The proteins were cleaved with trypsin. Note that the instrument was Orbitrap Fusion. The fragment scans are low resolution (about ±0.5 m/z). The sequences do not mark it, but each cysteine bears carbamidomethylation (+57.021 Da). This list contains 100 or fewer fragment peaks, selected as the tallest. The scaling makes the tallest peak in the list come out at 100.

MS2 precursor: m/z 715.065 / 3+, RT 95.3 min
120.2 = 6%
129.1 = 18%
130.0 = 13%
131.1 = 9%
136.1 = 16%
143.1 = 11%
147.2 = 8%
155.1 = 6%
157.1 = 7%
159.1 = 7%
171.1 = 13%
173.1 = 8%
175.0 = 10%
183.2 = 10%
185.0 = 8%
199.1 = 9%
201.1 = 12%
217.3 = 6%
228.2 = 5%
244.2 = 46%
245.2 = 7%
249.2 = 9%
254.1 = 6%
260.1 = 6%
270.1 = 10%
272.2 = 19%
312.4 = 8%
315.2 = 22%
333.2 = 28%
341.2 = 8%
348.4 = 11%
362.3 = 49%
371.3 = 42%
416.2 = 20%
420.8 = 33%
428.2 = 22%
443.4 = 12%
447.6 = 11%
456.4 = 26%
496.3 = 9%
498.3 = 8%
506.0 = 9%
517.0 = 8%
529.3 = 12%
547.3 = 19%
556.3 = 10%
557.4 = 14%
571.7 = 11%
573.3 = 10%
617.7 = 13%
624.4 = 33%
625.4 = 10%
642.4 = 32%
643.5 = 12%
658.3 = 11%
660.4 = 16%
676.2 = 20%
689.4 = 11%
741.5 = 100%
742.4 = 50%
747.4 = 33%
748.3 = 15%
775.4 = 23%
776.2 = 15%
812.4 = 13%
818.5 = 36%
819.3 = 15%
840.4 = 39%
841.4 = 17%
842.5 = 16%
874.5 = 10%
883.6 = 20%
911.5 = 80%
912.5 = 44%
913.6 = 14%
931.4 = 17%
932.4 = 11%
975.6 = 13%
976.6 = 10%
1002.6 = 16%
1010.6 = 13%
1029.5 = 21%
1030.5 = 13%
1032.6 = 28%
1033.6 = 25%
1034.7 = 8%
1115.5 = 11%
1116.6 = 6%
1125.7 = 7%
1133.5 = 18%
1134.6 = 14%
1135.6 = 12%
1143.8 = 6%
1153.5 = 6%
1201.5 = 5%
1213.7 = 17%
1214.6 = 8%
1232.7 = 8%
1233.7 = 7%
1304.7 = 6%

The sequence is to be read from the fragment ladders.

Since the precursor at m/z 715.065 has charge 3+, its neutral mass is 2142.173 Da.

y-ion series, C-terminus onward, starting at 19.018 (water plus a proton):
y1 147.2: +128.2 = K/Q
y2 244.2: +97.0 = P
y3 315.2: +71.0 = A
y4 416.2: +101.0 = T
y5 529.3: +113.1 = L/I
y6 660.4: +131.1 = M
y7 775.4: +115.0 = D
y8 874.5: +99.1 = V
y9 975.6: +101.1 = T
y10 1032.6: +57.0 = G
y11 1133.5: +100.9 = T
y12 1232.7: +99.2 = V
Remaining mass between the last y ion and MH+: 910.5 = a gap, not read here

b series, reading in from the N-terminus, initial value a proton (1.007):
b(n) 428.2: +427.2 = a gap, not read here
b(n) 642.4: +214.2 = a gap that could be D + V, or L/I + T
b(n) 741.5: +99.1 = V
b(n) 840.4: +98.9 = V
b(n) 911.5: +71.1 = A
b(n) 1010.6: +99.1 = V

Putting the steps together: {427.2}{214.2}VVAVTGTVDMLTAP(K/Q). This is not a full sequence. Mass does not tell L from I, so L stands for either.

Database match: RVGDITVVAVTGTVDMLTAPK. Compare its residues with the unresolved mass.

- RVGD: calculated 427.218, observed 427.2
- IT: calculated 214.132, observed 214.2
Calculated mass 2142.172 Da; observed 2142.173 Da.

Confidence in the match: very strong, 99%
Identified fragments: {"129.1": "a1 or y1-H2O", "147.2": "y1", "157.1": "b3++", "228.2": "a2", "244.2": "y2", "315.2": "y3", "371.3": "b7++", "416.2": "y4", "420.8": "b8++", "428.2": "b4", "456.4": "b9++", "506.0": "b10++", "517.0": "y10++", "529.3": "y5", "547.3": "b11-H2O++", "556.3": "b11++", "624.4": "b6-H2O", "625.4": "b6-H2O iso1", "642.4": "b6", "643.5": "b6 iso1", "660.4": "y6", "741.5": "b7", "775.4": "y7", "776.2": "y7 iso1", "812.4": "a8", "840.4": "b8", "841.4": "b8 iso1", "874.5": "y8", "911.5": "b9", "912.5": "b9 iso1", "975.6": "y9", "1010.6": "b10", "1032.6": "y10", "1133.5": "y11", "1134.6": "y11 iso1", "1232.7": "y12", "1233.7": "y12 iso1"}